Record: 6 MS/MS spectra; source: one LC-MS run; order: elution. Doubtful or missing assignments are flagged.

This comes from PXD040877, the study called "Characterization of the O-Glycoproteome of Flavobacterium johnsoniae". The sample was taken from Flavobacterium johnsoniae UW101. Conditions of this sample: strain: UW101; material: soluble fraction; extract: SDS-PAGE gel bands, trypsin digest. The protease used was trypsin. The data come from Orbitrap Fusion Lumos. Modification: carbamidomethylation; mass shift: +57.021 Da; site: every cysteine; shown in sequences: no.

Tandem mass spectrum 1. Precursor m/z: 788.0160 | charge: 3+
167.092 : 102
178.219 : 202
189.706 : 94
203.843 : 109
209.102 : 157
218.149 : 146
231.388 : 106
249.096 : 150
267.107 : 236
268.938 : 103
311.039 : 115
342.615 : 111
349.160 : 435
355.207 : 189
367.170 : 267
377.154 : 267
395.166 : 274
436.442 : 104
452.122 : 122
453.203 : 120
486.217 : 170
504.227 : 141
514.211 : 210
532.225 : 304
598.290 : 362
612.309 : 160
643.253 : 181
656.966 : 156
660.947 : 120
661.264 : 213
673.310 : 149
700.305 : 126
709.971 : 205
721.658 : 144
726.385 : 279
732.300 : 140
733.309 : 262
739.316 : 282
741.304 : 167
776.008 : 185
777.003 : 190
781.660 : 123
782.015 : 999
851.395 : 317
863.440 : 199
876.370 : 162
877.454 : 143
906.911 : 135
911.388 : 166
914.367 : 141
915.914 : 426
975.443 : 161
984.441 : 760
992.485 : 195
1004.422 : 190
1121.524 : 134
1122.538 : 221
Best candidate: EAGHHEAAE(me)ASHEEHKGGEHAK (0.75)
Identified fragments:
167.092 : 102 (?)
178.219 : 202 (?)
189.706 : 94 (?)
203.843 : 109 (?)
209.102 : 157 (int(HA))
218.149 : 146 (y2)
231.388 : 106 (?)
249.096 : 150 (int(HE-H2O))
267.107 : 236 (int(HE))
268.938 : 103 (?)
311.039 : 115 (?)
342.615 : 111 (?)
349.160 : 435 (?)
355.207 : 189 (y3)
367.170 : 267 (a4)
377.154 : 267 (b4-H2O)
395.166 : 274 (b4)
436.442 : 104 (?)
452.122 : 122 (?)
453.203 : 120 (?)
486.217 : 170 (?)
504.227 : 141 (a5)
514.211 : 210 (b5-H2O)
532.225 : 304 (b5)
598.290 : 362 (y6)
612.309 : 160 (?)
643.253 : 181 (b6-H2O)
656.966 : 156 (?)
660.947 : 120 (?)
661.264 : 213 (b6)
673.310 : 149 (y12++)
700.305 : 126 (?)
709.971 : 205 (?)
721.658 : 144 (?)
726.385 : 279 (y7)
732.300 : 140 (b7)
733.309 : 262 (?)
739.316 : 282 (?)
741.304 : 167 (b14-H2O++)
776.008 : 185 (?)
777.003 : 190 (?)
781.660 : 123 (?)
782.015 : 999 (precursor-H2O+++)
851.395 : 317 (y16++)
863.440 : 199 (y8)
876.370 : 162 (?)
877.454 : 143 (?)
906.911 : 135 (y17-H2O++)
911.388 : 166 (b17++)
914.367 : 141 (?)
915.914 : 426 (y17++)
975.443 : 161 (y18-H2O++)
984.441 : 760 (y18++)
992.485 : 195 (y9)
1004.422 : 190 (b19++)
1121.524 : 134 (y10)
1122.538 : 221 (?)

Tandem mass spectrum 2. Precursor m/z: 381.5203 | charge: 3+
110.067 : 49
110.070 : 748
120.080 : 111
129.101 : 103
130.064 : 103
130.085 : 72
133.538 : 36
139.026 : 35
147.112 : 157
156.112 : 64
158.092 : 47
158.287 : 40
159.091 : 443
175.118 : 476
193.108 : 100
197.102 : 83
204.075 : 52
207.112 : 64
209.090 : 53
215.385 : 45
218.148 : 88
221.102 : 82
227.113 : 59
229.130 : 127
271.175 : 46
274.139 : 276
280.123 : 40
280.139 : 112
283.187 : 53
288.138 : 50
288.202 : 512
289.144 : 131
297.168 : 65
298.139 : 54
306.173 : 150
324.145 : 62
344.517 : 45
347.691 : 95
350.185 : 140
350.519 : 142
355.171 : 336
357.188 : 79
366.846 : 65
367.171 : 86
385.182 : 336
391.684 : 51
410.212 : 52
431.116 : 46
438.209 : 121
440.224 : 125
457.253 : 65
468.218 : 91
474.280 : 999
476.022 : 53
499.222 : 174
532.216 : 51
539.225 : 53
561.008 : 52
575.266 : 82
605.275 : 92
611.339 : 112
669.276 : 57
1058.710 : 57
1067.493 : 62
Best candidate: (+26)-SRDM(ox)HWLR (0.80)
Identified fragments:
110.067 : 49 (?)
110.070 : 748 (immonium H)
120.080 : 111 (?)
129.101 : 103 (?)
130.064 : 103 (?)
130.085 : 72 (?)
133.538 : 36 (?)
139.026 : 35 (?)
147.112 : 157 (?)
156.112 : 64 (?)
158.092 : 47 (y1-NH3)
158.287 : 40 (?)
159.091 : 443 (immonium W)
175.118 : 476 (y1)
193.108 : 100 (?)
197.102 : 83 (?)
204.075 : 52 (?)
207.112 : 64 (?)
209.090 : 53 (?)
215.385 : 45 (?)
218.148 : 88 (?)
221.102 : 82 (?)
227.113 : 59 (?)
229.130 : 127 (y3-NH3++)
271.175 : 46 (y2-NH3)
274.139 : 276 (?)
280.123 : 40 (?)
280.139 : 112 (?)
283.187 : 53 (?)
288.138 : 50 (?)
288.202 : 512 (y2)
289.144 : 131 (?)
297.168 : 65 (?)
298.139 : 54 (?)
306.173 : 150 (y4++)
324.145 : 62 (int(HW))
344.517 : 45 (?)
347.691 : 95 (?)
350.185 : 140 (?)
350.519 : 142 (?)
355.171 : 336 (?)
357.188 : 79 (a3)
366.846 : 65 (?)
367.171 : 86 (b3-H2O)
385.182 : 336 (b3)
391.684 : 51 (?)
410.212 : 52 (?)
431.116 : 46 (?)
438.209 : 121 (?)
440.224 : 125 (?)
457.253 : 65 (y3-NH3)
468.218 : 91 (b4-CH4SO)
474.280 : 999 (y3)
476.022 : 53 (?)
499.222 : 174 (?)
532.216 : 51 (b4)
539.225 : 53 (?)
561.008 : 52 (?)
575.266 : 82 (?)
605.275 : 92 (b5-CH4SO)
611.339 : 112 (y4)
669.276 : 57 (b5)
1058.710 : 57 (?)
1067.493 : 62 (?)

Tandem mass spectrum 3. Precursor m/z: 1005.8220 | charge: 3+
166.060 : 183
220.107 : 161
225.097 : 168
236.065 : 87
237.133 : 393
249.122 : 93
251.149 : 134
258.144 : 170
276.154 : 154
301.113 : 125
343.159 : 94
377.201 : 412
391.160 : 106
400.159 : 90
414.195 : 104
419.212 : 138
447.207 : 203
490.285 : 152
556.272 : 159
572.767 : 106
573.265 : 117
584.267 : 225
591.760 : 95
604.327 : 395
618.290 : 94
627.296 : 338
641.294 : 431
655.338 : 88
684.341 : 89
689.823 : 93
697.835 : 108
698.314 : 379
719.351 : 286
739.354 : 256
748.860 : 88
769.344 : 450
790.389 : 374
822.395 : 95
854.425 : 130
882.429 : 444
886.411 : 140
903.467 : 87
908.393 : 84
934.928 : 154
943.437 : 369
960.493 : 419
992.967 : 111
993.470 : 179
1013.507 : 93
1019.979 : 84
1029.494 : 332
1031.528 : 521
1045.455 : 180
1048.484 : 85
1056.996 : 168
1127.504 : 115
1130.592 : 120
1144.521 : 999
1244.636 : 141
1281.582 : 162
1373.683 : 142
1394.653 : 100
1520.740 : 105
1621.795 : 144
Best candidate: VHGH(ox)HNAIFDHLTFENVAGIADNLTEK (0.65) / VHGHH(ox)NAIFDHLTFENVAGIADNLTEK (0.10)
Identified fragments under the best match:
166.060 : 183 (?)
220.107 : 161 (?)
225.097 : 168 (?)
236.065 : 87 (?)
237.133 : 393 (b2)
249.122 : 93 (int(TF))
251.149 : 134 (int(HL))
258.144 : 170 (y2-H2O)
276.154 : 154 (y2)
301.113 : 125 (int(ADN))
343.159 : 94 (int(ENV))
377.201 : 412 (y3)
391.160 : 106 (int(FEN))
400.159 : 90 (int(FDH))
414.195 : 104 (int(ENVA))
419.212 : 138 (a4)
447.207 : 203 (b4)
490.285 : 152 (y4)
556.272 : 159 (a5)
572.767 : 106 (b10++)
573.265 : 117 (b10++ isotope)
584.267 : 225 (b5)
591.760 : 95 (?)
604.327 : 395 (y5)
618.290 : 94 (?)
627.296 : 338 (?)
641.294 : 431 (b11++)
655.338 : 88 (?)
684.341 : 89 (?)
689.823 : 93 (?)
697.835 : 108 (b12++)
698.314 : 379 (b6)
719.351 : 286 (y6)
739.354 : 256 (b13-H2O++)
748.860 : 88 (?)
769.344 : 450 (b7)
790.389 : 374 (y7)
822.395 : 95 (?)
854.425 : 130 (?)
882.429 : 444 (b8)
886.411 : 140 (b15++)
903.467 : 87 (y8)
908.393 : 84 (?)
934.928 : 154 (b16-NH3++)
943.437 : 369 (b16++)
960.493 : 419 (y9)
992.967 : 111 (b17++)
993.470 : 179 (b17++ isotope)
1013.507 : 93 (?)
1019.979 : 84 (b18-NH3++)
1029.494 : 332 (b9)
1031.528 : 521 (y10)
1045.455 : 180 (?)
1048.484 : 85 (b19-NH3++)
1056.996 : 168 (b19++)
1127.504 : 115 (b10-NH3)
1130.592 : 120 (y11)
1144.521 : 999 (b10)
1244.636 : 141 (y12)
1281.582 : 162 (b11)
1373.683 : 142 (y13)
1394.653 : 100 (b12)
1520.740 : 105 (y14)
1621.795 : 144 (y15)

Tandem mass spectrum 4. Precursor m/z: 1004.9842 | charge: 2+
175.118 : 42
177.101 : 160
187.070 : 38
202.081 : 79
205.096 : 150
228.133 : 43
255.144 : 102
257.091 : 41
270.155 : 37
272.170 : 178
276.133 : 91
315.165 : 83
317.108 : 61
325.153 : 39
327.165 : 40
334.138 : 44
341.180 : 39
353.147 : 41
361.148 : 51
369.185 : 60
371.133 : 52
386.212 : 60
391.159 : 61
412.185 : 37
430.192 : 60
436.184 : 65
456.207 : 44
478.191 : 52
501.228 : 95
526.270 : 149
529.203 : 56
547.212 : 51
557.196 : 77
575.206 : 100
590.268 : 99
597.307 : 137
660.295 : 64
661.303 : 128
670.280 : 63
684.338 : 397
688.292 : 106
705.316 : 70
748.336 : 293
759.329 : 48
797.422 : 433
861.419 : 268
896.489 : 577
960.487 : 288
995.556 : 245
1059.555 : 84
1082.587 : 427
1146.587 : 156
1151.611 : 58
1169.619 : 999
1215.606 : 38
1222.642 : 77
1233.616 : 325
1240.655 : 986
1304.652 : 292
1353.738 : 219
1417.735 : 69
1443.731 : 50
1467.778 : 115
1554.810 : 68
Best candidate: GFAN(deam)SNLASSVVLSAGM(ox)NPR (0.99)
Species: Flavobacterium johnsoniae
Identified fragments:
175.118 : 42 (y1)
177.101 : 160 (a2)
187.070 : 38 (?)
202.081 : 79 (?)
205.096 : 150 (b2)
228.133 : 43 (?)
255.144 : 102 (y2-NH3)
257.091 : 41 (?)
270.155 : 37 (?)
272.170 : 178 (y2)
276.133 : 91 (b3)
315.165 : 83 (int(SNL))
317.108 : 61 (int(N(deam)SN))
325.153 : 39 (?)
327.165 : 40 (?)
334.138 : 44 (int(FAN(deam)))
341.180 : 39 (?)
353.147 : 41 (?)
361.148 : 51 (?)
369.185 : 60 (y3-NH3)
371.133 : 52 (?)
386.212 : 60 (y3)
391.159 : 61 (b4)
412.185 : 37 (?)
430.192 : 60 (int(N(deam)SNL))
436.184 : 65 (?)
456.207 : 44 (?)
478.191 : 52 (b5)
501.228 : 95 (?)
526.270 : 149 (y5-CH4SO)
529.203 : 56 (?)
547.212 : 51 (?)
557.196 : 77 (?)
575.206 : 100 (b6-NH3)
590.268 : 99 (y5)
597.307 : 137 (y6-CH4SO)
660.295 : 64 (?)
661.303 : 128 (y6)
670.280 : 63 (?)
684.338 : 397 (y7-CH4SO)
688.292 : 106 (b7-NH3)
705.316 : 70 (b7)
748.336 : 293 (y7)
759.329 : 48 (b8-NH3)
797.422 : 433 (y8-CH4SO)
861.419 : 268 (y8)
896.489 : 577 (y9-CH4SO)
960.487 : 288 (y9)
995.556 : 245 (y10-CH4SO)
1059.555 : 84 (y10)
1082.587 : 427 (y11-CH4SO)
1146.587 : 156 (y11)
1151.611 : 58 (?)
1169.619 : 999 (y12-CH4SO)
1215.606 : 38 (y12-H2O)
1222.642 : 77 (?)
1233.616 : 325 (y12)
1240.655 : 986 (y13-CH4SO)
1304.652 : 292 (y13)
1353.738 : 219 (y14-CH4SO)
1417.735 : 69 (y14)
1443.731 : 50 (?)
1467.778 : 115 (y15-CH4SO)
1554.810 : 68 (y16-CH4SO)

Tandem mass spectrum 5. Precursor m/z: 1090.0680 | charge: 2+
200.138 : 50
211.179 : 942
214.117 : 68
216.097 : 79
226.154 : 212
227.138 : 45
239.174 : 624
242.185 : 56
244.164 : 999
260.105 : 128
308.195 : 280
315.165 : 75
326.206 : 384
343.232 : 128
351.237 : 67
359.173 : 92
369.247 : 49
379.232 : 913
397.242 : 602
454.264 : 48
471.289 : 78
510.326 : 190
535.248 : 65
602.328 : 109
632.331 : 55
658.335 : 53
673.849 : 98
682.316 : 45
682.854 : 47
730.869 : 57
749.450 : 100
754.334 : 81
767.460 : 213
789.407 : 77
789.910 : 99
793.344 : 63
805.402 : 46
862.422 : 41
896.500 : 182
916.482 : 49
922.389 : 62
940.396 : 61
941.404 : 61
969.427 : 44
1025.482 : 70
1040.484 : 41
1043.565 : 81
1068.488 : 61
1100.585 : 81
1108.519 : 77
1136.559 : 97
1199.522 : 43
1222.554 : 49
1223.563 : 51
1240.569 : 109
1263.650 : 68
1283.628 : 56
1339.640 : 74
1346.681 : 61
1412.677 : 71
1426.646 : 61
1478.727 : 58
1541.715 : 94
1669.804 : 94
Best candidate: (+26)-VISALKEEFGYTNVMQVPK (0.90)
Species: Flavobacterium johnsoniae
Identified fragments:
200.138 : 50 (?)
211.179 : 942 (a2)
214.117 : 68 (int(NV))
216.097 : 79 (int(TN))
226.154 : 212 (y2-H2O)
227.138 : 45 (y2-NH3)
239.174 : 624 (b2)
242.185 : 56 (int(LK))
244.164 : 999 (y2)
260.105 : 128 (int(MQ))
308.195 : 280 (b3-H2O)
315.165 : 75 (int(TNV))
326.206 : 384 (b3)
343.232 : 128 (y3)
351.237 : 67 (?)
359.173 : 92 (int(VMQ))
369.247 : 49 (a4)
379.232 : 913 (b4-H2O)
397.242 : 602 (b4)
454.264 : 48 (y4-NH3)
471.289 : 78 (y4)
510.326 : 190 (b5)
535.248 : 65 (?)
602.328 : 109 (y5)
632.331 : 55 (b11++)
658.335 : 53 (?)
673.849 : 98 (b12-H2O++)
682.316 : 45 (?)
682.854 : 47 (b12++)
730.869 : 57 (b13-H2O++)
749.450 : 100 (b7-H2O)
754.334 : 81 (?)
767.460 : 213 (b7)
789.407 : 77 (b14++)
789.910 : 99 (b14++ isotope)
793.344 : 63 (?)
805.402 : 46 (?)
862.422 : 41 (?)
896.500 : 182 (b8)
916.482 : 49 (y8)
922.389 : 62 (?)
940.396 : 61 (?)
941.404 : 61 (?)
969.427 : 44 (?)
1025.482 : 70 (?)
1040.484 : 41 (?)
1043.565 : 81 (b9)
1068.488 : 61 (?)
1100.585 : 81 (b10)
1108.519 : 77 (?)
1136.559 : 97 (y10)
1199.522 : 43 (?)
1222.554 : 49 (?)
1223.563 : 51 (?)
1240.569 : 109 (?)
1263.650 : 68 (b11)
1283.628 : 56 (y11)
1339.640 : 74 (?)
1346.681 : 61 (b12-H2O)
1412.677 : 71 (y12)
1426.646 : 61 (?)
1478.727 : 58 (b13)
1541.715 : 94 (y13)
1669.804 : 94 (y14)

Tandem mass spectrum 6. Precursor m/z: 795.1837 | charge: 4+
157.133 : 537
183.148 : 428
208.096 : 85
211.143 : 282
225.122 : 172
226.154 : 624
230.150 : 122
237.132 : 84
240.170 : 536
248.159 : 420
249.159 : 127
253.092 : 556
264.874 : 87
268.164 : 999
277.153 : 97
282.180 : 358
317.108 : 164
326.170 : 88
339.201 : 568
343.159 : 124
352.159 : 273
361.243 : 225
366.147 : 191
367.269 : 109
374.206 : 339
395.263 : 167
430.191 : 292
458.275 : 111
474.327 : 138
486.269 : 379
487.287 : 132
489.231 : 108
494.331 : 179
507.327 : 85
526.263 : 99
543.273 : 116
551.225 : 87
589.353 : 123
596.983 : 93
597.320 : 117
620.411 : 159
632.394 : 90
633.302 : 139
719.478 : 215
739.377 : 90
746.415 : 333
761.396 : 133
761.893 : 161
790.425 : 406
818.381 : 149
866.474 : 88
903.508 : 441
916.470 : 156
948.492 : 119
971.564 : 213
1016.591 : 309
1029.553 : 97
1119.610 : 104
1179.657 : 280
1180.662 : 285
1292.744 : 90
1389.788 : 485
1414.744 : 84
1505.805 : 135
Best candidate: (+26)-IQAFM(ox)ANPKPLAIVHDPLYIISNDLLTK (0.90)
Species: Flavobacterium johnsoniae
Identified fragments:
157.133 : 537 (?)
183.148 : 428 (int(PL-CO))
208.096 : 85 (?)
211.143 : 282 (int(PL))
225.122 : 172 (?)
226.154 : 624 (int(PK))
230.150 : 122 (y2-H2O)
237.132 : 84 (int(VH))
240.170 : 536 (a2)
248.159 : 420 (y2)
249.159 : 127 (int(LY-CO))
253.092 : 556 (int(HD))
264.874 : 87 (?)
268.164 : 999 (b2)
277.153 : 97 (int(LY))
282.180 : 358 (int(PLA))
317.108 : 164 (int(SND))
326.170 : 88 (int(DPL))
339.201 : 568 (b3)
343.159 : 124 (int(NDL))
352.159 : 273 (int(VHD))
361.243 : 225 (y3)
366.147 : 191 (int(AFM(ox)))
367.269 : 109 (?)
374.206 : 339 (int(PLY))
395.263 : 167 (int(PLAI))
430.191 : 292 (int(ISND))
458.275 : 111 (a4)
474.327 : 138 (y4)
486.269 : 379 (b4)
487.287 : 132 (int(PLYI))
489.231 : 108 (int(DPLY))
494.331 : 179 (int(PLAIV))
507.327 : 85 (int(PKPLA))
526.263 : 99 (?)
543.273 : 116 (?)
551.225 : 87 (?)
589.353 : 123 (y5)
596.983 : 93 (b16+++)
597.320 : 117 (b16+++ isotope)
620.411 : 159 (int(PKPLAI))
632.394 : 90 (?)
633.302 : 139 (b5)
719.478 : 215 (?)
739.377 : 90 (?)
746.415 : 333 (?)
761.396 : 133 (?)
761.893 : 161 (?)
790.425 : 406 (y7)
818.381 : 149 (b7)
866.474 : 88 (?)
903.508 : 441 (y8)
916.470 : 156 (?)
948.492 : 119 (?)
971.564 : 213 (?)
1016.591 : 309 (y9)
1029.553 : 97 (?)
1119.610 : 104 (?)
1179.657 : 280 (y10)
1180.662 : 285 (y10 isotope)
1292.744 : 90 (y11)
1389.788 : 485 (y12)
1414.744 : 84 (?)
1505.805 : 135 (?)